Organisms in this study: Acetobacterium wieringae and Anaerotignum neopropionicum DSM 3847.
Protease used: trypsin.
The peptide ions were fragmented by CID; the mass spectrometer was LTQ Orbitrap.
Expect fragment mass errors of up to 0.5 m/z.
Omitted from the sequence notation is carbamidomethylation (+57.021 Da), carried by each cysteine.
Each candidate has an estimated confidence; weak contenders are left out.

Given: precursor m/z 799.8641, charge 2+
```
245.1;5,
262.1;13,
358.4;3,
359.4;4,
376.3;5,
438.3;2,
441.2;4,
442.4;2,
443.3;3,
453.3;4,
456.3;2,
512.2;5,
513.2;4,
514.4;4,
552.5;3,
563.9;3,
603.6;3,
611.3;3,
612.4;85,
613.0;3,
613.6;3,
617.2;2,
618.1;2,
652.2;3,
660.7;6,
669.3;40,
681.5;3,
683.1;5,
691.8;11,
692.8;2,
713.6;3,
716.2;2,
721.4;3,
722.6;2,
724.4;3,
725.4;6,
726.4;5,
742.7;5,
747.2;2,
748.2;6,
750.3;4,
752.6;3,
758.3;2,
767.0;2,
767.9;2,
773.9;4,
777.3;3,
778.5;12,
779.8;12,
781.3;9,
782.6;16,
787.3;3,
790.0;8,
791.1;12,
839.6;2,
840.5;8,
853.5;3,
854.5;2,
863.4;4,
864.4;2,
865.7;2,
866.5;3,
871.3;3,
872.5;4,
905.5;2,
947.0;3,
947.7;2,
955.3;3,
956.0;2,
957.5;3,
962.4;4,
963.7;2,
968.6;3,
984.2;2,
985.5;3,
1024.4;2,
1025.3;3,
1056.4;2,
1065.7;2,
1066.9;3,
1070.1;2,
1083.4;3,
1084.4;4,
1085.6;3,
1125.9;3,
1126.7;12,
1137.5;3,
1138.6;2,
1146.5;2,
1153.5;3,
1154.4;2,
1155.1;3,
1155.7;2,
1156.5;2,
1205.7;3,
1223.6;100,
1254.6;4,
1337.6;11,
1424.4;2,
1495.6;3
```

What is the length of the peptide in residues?
The peptide has 13 residues.

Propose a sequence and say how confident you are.
1) NFNPPYNAEVYDR [almost certain]

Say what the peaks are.
245.1 -> b2-NH3, 262.1 -> b2, 376.3 -> b3, 453.3 -> y3, 456.3 -> b4-NH3, 612.4 -> y10++, 669.3 -> y11++, 791.1 -> prec-H2O++, 866.5 -> y7, 1126.7 -> y9, 1146.5 -> b10, 1223.6 -> y10, 1337.6 -> y11